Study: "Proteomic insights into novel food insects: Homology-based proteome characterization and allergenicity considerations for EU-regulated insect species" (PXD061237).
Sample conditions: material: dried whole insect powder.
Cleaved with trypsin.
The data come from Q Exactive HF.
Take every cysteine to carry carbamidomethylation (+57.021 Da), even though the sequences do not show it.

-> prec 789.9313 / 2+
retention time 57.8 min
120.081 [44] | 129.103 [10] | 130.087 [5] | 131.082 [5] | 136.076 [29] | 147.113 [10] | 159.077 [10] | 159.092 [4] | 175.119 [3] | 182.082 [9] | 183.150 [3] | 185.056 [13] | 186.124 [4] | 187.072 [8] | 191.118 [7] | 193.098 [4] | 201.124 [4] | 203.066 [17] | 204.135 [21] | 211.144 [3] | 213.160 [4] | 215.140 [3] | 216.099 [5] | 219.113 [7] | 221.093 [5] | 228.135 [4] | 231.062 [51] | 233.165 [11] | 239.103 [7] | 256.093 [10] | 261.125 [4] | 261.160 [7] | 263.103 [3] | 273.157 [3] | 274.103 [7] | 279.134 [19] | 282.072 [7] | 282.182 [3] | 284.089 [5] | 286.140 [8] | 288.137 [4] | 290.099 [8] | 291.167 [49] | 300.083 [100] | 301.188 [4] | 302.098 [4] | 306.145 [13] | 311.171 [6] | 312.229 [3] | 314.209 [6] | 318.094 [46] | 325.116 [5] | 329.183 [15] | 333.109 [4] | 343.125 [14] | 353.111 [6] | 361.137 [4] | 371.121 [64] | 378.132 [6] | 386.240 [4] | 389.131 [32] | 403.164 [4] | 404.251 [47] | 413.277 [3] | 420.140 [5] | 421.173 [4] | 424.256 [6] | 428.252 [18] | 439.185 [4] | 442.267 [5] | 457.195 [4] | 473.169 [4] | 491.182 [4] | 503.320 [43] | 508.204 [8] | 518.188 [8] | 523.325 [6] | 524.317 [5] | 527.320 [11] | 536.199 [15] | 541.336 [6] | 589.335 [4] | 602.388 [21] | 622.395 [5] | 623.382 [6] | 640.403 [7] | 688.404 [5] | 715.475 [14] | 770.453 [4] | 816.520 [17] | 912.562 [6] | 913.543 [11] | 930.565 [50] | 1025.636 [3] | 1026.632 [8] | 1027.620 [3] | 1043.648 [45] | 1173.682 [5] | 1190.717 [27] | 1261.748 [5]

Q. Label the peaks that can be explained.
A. immonium F at 120.081, y1-H2O at 129.103, y1-NH3 at 130.087, int SA-CO at 131.082, y1 at 147.113, int SA at 159.077, y2-H2O at 186.124, int AF-CO at 191.118, int LS at 201.124, a2 at 203.066, y2 at 204.135, int LV at 213.160, int TL at 215.140, int NT at 216.099, int AF at 219.113, int LN at 228.135, b2 at 231.062, int FL-CO at 233.165, int DSA-H2O at 256.093, int FL at 261.160, y3-H2O at 273.157, int DSA at 274.103, int SAF-H2O at 288.137, a3 at 290.099, y3 at 291.167, b3-H2O at 300.083, int SAF at 306.145, int LNT-H2O at 311.171, int LVV at 312.229, int TLV at 314.209, b3 at 318.094, int LNT at 329.183, a4 at 361.137, b4-H2O at 371.121, y4-H2O at 386.240, b4 at 389.131, y4 at 404.251, int TLVV at 413.277, int DSAF at 421.173, int NTLV at 428.252, int LNTL at 442.267, y5 at 503.320, a5 at 508.204, b5-H2O at 518.188, b5 at 536.199, y6 at 602.388, y7 at 715.475, y8 at 816.520, y9-H2O at 912.562, y9-NH3 at 913.543, y9 at 930.565, y10-H2O at 1025.636, y10 at 1043.648, y11-NH3 at 1173.682, y11 at 1190.717, y12 at 1261.748

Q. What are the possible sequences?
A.
- DDSAFLNTLVVLSGK (confident)